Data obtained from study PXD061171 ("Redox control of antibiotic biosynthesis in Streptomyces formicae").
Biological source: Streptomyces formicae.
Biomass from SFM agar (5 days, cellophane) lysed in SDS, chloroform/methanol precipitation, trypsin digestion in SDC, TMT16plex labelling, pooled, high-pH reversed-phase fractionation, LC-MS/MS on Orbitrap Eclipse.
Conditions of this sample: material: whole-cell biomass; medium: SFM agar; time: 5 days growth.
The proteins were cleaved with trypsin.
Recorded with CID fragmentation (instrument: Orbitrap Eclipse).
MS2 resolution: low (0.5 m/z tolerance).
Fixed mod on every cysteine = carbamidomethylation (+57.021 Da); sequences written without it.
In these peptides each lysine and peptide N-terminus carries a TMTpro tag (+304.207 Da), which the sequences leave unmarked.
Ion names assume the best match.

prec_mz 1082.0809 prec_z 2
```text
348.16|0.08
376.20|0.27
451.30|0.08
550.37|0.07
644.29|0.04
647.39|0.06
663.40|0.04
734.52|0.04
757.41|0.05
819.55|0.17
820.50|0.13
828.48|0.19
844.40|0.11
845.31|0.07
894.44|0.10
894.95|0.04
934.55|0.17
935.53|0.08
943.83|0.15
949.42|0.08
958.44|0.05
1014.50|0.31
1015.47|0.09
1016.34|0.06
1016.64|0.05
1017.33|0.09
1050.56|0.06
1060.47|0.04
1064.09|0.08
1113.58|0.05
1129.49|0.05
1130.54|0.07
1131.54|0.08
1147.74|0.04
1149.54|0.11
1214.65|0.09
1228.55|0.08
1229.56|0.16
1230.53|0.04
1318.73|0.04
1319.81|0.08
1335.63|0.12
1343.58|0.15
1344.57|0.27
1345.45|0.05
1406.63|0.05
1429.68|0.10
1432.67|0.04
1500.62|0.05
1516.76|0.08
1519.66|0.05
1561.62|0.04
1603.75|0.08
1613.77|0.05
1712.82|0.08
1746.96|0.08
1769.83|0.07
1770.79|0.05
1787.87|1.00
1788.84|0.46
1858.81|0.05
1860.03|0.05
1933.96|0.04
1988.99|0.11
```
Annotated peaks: 1787.87 (y18), 1788.84 (y18 13C), 1014.50 (y9), 376.20 (b1), 828.48 (y7), 1335.63 (b12), 1149.54 (b10), 1988.99 (b18), 1429.68 (y14), 894.44 (y18++), 1214.65 (y11), 1015.47 (y9 13C), 949.42 (b8), 1516.76 (y15), 1131.54 (b10-H2O), 348.16 (a1), 1603.75 (y16), 1746.96 (b16), 1769.83 (y18-H2O), 1050.56 (b9), 647.39 (b4), 1113.58 (y10), 1519.66 (b14), 1406.63 (b13), 757.41 (y6), 644.29 (y5), 734.52 (b5)
Suggested sequence: APSSSGGTTVGEALNILER
Assignment confidence: almost certain
Mods: only the fixed ones
Molecular formula: C85[13C]7H156N24[15N]2O33
Theoretical neutral mass: 2162.1504 Da
Matched intensity: 57%
From protein: Glutathione hydrolase proenzyme (KY5_6696, A0A291QJS0)
Protein positions: 284-302
Neutral mass: 2162.147 Da